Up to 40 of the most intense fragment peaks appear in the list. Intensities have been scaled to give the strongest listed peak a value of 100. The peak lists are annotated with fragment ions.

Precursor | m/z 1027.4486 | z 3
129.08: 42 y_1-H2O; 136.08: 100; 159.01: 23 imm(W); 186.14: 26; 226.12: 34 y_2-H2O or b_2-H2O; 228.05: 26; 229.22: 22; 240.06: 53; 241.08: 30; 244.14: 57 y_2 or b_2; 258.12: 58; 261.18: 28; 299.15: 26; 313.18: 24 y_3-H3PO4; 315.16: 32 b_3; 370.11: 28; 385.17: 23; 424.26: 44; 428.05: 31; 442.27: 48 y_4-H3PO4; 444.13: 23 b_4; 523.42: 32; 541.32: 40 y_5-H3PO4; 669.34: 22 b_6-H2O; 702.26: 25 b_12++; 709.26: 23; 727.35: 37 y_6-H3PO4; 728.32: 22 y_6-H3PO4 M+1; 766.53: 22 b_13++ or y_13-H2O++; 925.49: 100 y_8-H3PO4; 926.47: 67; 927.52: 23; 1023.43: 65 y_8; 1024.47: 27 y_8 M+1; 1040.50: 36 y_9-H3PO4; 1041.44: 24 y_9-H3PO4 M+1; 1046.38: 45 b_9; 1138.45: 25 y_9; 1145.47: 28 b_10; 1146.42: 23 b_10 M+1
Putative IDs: {"ENAEKDEDDVEQELANLDPTWVES(ph)PK": 0.99}
Molecular formula: C127H195N32O55P; Calculated mass: 3079.3183 Da; Precursor error: +1.8 ppm; Cleavages seen: 7 of 25; Source protein: SRSF protein kinase 2 (Srpk2, O54781); Residues: 355-380; Observed mass: 3079.324 Da

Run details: The sample derives from Mus musculus. Instrument: Orbitrap Fusion Lumos. MS2 resolution: low (0.5 m/z tolerance).